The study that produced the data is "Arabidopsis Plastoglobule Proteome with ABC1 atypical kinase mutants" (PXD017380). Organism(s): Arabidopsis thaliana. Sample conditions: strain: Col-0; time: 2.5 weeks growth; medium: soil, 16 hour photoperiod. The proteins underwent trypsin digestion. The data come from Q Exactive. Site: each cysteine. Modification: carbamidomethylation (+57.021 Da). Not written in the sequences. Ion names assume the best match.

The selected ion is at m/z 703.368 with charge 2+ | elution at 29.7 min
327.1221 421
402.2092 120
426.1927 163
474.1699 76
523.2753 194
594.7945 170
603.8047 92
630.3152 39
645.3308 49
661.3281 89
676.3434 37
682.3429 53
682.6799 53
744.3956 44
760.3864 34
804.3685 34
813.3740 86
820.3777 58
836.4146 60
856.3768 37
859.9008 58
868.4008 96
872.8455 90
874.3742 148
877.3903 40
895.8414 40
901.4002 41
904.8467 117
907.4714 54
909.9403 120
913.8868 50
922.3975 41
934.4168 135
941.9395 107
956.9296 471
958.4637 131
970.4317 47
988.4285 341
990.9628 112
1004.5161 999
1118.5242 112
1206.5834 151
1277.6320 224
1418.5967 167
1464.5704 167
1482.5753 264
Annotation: b3 at 402.2092 | y9-18(2+) at 594.7945 | y9(2+) at 603.8047 | y10-18(2+) at 630.3152 | y5 at 645.3308 | y6 at 744.3956 | y7 at 907.4714 | y8 at 1004.5161 | b9 at 1118.5242 | y9 at 1206.5834 | y10 at 1277.6320
Possible peptides: {"KAW[+15.9949]PYVQNDLR": "90%"}
Modifications: oxidation on W3
Formula: C64H96N18O18
Calculated mass: 1404.7150 Da
Explained intensity: 33%
Observed mass: 1404.721 Da
Order taken from the database: Q7-D9, L10-R11